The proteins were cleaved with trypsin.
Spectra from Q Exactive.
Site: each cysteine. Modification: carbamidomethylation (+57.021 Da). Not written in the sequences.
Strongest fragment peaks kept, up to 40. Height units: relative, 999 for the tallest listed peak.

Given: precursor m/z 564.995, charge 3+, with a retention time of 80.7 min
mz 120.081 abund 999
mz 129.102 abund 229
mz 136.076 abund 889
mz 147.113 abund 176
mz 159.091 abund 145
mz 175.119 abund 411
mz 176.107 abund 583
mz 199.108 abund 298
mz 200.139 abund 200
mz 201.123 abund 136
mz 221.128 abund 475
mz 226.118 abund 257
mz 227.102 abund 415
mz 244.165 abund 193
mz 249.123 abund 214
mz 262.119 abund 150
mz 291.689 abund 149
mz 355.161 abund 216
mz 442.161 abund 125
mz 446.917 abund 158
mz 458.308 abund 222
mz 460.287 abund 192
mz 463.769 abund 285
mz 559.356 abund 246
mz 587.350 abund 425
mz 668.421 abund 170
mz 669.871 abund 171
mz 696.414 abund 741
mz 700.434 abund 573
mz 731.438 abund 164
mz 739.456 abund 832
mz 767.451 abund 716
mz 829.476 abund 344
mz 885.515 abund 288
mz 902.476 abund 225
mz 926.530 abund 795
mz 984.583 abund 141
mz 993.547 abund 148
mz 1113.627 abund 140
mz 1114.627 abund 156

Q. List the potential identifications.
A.
1. RALIAGGGAPEIELAVR (high)

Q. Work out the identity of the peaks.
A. 175.119: y1, 226.118: GAP internal, 291.689: b6++, 355.161: GAPE internal, 458.308: y4, 463.769: y8++, 587.350: y5, 668.421: a8, 696.414: b8, 700.434: y6, 739.456: a9, 767.451: b9, 829.476: y7, 926.530: y8, 993.547: b11